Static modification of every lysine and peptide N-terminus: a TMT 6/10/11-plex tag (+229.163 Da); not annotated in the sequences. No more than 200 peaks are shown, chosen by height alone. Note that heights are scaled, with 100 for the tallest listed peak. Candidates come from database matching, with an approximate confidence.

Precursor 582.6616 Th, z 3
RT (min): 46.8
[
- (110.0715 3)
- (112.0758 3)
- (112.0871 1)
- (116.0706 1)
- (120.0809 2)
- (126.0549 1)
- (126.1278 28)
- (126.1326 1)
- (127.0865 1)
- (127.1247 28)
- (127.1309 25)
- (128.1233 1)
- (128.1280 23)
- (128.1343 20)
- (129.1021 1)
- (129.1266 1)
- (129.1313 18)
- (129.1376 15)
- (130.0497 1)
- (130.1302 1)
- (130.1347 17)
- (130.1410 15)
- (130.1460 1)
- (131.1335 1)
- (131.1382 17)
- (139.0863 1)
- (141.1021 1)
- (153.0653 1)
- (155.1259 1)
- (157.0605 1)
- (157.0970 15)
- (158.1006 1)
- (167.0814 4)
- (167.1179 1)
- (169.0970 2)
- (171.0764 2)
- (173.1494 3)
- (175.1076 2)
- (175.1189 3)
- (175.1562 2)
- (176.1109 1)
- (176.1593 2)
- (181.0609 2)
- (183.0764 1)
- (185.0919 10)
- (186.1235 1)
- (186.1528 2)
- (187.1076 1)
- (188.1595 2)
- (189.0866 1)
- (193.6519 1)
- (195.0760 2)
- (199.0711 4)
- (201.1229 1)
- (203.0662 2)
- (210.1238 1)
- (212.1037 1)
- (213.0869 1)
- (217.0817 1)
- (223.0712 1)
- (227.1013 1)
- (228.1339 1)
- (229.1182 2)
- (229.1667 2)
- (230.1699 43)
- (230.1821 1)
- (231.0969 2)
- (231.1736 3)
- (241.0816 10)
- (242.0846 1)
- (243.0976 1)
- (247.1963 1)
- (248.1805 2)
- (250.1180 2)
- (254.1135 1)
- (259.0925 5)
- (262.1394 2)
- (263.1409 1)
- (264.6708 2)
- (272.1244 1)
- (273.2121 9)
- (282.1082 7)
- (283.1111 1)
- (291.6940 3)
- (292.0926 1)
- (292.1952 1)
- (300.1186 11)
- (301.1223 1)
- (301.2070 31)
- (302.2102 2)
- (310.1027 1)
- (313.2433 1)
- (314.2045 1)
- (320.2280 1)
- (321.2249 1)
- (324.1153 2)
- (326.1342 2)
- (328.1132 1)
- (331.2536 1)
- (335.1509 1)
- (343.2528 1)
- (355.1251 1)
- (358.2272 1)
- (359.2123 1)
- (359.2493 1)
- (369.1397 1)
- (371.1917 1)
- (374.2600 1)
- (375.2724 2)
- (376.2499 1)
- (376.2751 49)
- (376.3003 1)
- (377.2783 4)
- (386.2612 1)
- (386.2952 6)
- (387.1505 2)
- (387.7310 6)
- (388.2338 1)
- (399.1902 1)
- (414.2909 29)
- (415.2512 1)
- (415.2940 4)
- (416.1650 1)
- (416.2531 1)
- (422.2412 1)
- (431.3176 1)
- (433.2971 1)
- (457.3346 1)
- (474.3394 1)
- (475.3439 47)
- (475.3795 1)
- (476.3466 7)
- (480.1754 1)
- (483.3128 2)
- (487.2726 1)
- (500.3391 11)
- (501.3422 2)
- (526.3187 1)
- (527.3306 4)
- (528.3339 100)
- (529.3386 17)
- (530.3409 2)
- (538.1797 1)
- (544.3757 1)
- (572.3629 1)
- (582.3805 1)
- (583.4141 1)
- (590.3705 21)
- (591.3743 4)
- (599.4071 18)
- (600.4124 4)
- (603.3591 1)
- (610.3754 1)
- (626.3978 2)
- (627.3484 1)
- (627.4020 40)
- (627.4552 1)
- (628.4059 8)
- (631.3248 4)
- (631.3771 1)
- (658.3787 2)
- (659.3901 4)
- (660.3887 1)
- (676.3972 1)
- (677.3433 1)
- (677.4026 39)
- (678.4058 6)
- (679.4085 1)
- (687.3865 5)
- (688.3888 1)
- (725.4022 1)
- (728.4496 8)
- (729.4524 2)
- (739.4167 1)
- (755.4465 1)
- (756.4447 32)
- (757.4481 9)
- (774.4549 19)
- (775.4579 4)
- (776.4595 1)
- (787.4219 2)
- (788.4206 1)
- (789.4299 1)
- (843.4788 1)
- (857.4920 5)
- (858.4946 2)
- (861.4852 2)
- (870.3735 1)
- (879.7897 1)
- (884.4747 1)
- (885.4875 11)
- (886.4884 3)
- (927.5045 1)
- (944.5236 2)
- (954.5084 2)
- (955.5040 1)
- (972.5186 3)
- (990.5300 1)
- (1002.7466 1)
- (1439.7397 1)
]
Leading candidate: ALNVEESPSDVK
P(correct): 0.99
Runners-up: -
Mods: only the fixed ones
Monoisotopic mass: 1744.9613 Da
Error: +1.0 ppm
Intensity explained: 86%
Source protein: Glutaredoxin-dependent peroxiredoxin (prx, Q6KBB1)
Protein's organism: Pisum sativum
Order not fixed by the main ion series: none
Explained peaks:
| m/z | ion |
|---|---|
| 126.1278 | tag reporter |
| 126.1326 | tag reporter |
| 127.1247 | tag reporter |
| 127.1309 | tag reporter |
| 128.1233 | tag reporter |
| 128.1280 | tag reporter |
| 128.1343 | tag reporter |
| 129.1266 | tag reporter |
| 129.1313 | tag reporter |
| 129.1376 | tag reporter |
| 130.1302 | tag reporter |
| 130.1347 | tag reporter |
| 130.1410 | tag reporter |
| 130.1460 | tag reporter |
| 131.1335 | tag reporter |
| 131.1382 | tag reporter |
| 157.0970 | SP-28 internal |
| 158.1006 | SP-28 internal M+1 |
| 167.0814 | SP-18 internal |
| 185.0919 | SP internal |
| 189.0866 | ES-28 internal |
| 199.0711 | ES-18 internal |
| 201.1229 | VE-28 internal |
| 203.0662 | SD internal |
| 217.0817 | ES internal |
| 228.1339 | LN internal |
| 229.1182 | VE internal |
| 230.1699 | tag ion |
| 231.0969 | EE-28 internal |
| 231.1736 | tag ion M+1 |
| 241.0816 | EE-18 internal |
| 242.0846 | EE-18 internal M+1 |
| 254.1135 | SPS-18 internal |
| 259.0925 | EE internal |
| 272.1244 | SPS internal |
| 273.2121 | a(1) |
| 282.1082 | PSD-18 internal |
| 283.1111 | PSD-18 internal M+1 |
| 300.1186 | PSD internal |
| 301.1223 | PSD internal M+1 |
| 301.2070 | b(1) |
| 302.2102 | b(1) M+1 |
| 359.2493 | y(1)-17 |
| 376.2751 | y(1) |
| 377.2783 | y(1) M+1 |
| 386.2952 | a(2) |
| 387.1505 | SPSD internal |
| 387.7310 | y(5)(2+) |
| 388.2338 | y(5)(2+) M+1 |
| 399.1902 | PSDV internal |
| 414.2909 | b(2) |
| 415.2940 | b(2) M+1 |
| 422.2412 | y(6)-18(2+) |
| 457.3346 | y(2)-18 |
| 475.3439 | y(2) |
| 476.3466 | y(2) M+1 |
| 500.3391 | a(3) |
| 501.3422 | a(3) M+1 |
| 528.3339 | b(3) |
| 529.3386 | b(3) M+1 |
| 530.3409 | b(3) M+2 |
| 572.3629 | y(3)-18 |
| 590.3705 | y(3) |
| 591.3743 | y(3) M+1 |
| 599.4071 | a(4) |
| 600.4124 | a(4) M+1 |
| 610.3754 | b(4)-17 |
| 627.4020 | b(4) |
| 628.4059 | b(4) M+1 |
| 659.3901 | y(4)-18 |
| 660.3887 | y(4)-18 M+1 |
| 677.4026 | y(4) |
| 678.4058 | y(4) M+1 |
| 679.4085 | y(4) M+2 |
| 728.4496 | a(5) |
| 729.4524 | a(5) M+1 |
| 739.4167 | b(5)-17 |
| 756.4447 | b(5) |
| 757.4481 | b(5) M+1 |
| 774.4549 | y(5) |
| 775.4579 | y(5) M+1 |
| 776.4595 | y(5) M+2 |
| 843.4788 | y(6)-18 |
| 857.4920 | a(6) |
| 858.4946 | a(6) M+1 |
| 861.4852 | y(6) |
| 885.4875 | b(6) |
| 886.4884 | b(6) M+1 |
| 944.5236 | a(7) |
| 954.5084 | b(7)-18 |
| 955.5040 | b(7)-18 M+1 |
| 972.5186 | b(7) |
| 990.5300 | y(7) |

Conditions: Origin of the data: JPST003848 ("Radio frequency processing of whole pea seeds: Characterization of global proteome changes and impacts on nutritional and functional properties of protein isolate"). Taxon: Lathyrus oleraceus subsp. oleraceus. Experimental condition: material: seed protein isolate. The protease used was trypsin. Fragment spectra were generated by HCD and measured on Q Exactive.